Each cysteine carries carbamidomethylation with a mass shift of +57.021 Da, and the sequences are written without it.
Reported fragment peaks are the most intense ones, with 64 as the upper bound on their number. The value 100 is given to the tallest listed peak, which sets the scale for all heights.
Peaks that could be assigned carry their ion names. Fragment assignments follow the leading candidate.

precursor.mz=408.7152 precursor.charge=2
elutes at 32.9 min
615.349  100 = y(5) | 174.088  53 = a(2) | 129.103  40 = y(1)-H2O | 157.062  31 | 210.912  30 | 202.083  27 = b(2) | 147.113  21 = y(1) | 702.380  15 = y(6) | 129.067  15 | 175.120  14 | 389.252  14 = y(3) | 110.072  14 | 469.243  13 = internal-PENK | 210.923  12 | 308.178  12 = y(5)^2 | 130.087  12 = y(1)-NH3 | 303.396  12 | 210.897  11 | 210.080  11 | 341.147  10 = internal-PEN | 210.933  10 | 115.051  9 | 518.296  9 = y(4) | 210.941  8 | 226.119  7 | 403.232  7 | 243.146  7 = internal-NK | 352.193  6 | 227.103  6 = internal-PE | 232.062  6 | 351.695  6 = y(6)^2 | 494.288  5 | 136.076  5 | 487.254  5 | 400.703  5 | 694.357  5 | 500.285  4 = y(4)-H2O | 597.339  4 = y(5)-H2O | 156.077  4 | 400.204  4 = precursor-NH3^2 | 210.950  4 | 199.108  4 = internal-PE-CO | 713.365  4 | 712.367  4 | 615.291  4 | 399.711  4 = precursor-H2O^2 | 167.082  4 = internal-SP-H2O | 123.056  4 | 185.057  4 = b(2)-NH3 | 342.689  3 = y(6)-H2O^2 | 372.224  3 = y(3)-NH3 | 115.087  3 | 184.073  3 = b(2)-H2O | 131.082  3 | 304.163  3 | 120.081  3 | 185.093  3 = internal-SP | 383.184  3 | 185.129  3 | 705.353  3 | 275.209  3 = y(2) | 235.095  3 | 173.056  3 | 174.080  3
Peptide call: NSPENKK, 99%
Modifications: none; Calculated mass: 815.4137 Da; Cleavages seen: 6 of 6; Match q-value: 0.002; From protein: Reduction of Rh1, isoform A (roh, Q0E8X7); Position in protein: 62-68; Neutral mass: 815.416 Da

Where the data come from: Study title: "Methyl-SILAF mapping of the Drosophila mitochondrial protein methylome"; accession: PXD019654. Species: Drosophila melanogaster. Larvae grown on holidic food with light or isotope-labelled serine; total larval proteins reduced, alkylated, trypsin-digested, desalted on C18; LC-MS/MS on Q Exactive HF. The enzyme used for digestion was trypsin. Fragment ions were generated by HCD.